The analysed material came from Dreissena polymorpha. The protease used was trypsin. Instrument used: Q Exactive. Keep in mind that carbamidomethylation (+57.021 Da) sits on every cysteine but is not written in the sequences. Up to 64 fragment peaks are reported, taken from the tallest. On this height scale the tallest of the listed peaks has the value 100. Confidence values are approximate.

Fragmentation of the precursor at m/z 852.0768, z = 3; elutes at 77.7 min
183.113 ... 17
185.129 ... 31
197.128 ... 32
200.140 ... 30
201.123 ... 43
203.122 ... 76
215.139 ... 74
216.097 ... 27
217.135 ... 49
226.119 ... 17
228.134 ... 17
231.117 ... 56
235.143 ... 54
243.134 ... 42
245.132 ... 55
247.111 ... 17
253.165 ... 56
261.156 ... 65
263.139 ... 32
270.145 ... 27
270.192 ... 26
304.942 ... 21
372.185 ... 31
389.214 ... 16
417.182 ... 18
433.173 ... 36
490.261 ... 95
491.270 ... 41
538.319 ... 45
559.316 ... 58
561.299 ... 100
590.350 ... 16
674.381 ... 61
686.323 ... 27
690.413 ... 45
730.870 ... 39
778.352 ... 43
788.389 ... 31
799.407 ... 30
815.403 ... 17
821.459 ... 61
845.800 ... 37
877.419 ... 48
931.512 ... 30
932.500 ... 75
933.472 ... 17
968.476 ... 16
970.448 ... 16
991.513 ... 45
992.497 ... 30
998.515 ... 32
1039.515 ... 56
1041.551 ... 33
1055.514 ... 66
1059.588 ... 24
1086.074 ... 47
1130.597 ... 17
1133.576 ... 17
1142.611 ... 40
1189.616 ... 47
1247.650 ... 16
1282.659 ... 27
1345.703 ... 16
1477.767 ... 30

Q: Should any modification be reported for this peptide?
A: Yes. To be listed: oxidation on M16.

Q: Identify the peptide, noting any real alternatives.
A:
  VMADPATLEESQNLSM[Oxidation]FLATQNK, 0.99

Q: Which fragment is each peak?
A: 203.122: a2, 231.117: b2, 261.156: y2, 270.145: internal-PAT, 372.185: y3-NH3, 389.214: y3, 417.182: b4, 490.261: y4, 561.299: y5, 674.381: y6, 686.323: b7, 799.407: b8, 821.459: y7, 968.476: y8, 1055.514: y9, 1282.659: y11

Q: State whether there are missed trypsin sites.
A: Zero.

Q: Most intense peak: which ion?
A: That's y5 at m/z 561.299, in other words the last 5 residues (ATQNK), charge 1+.

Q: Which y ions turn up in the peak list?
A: y2, y3, y4, y5, y6, y7, y8, y9 and y11.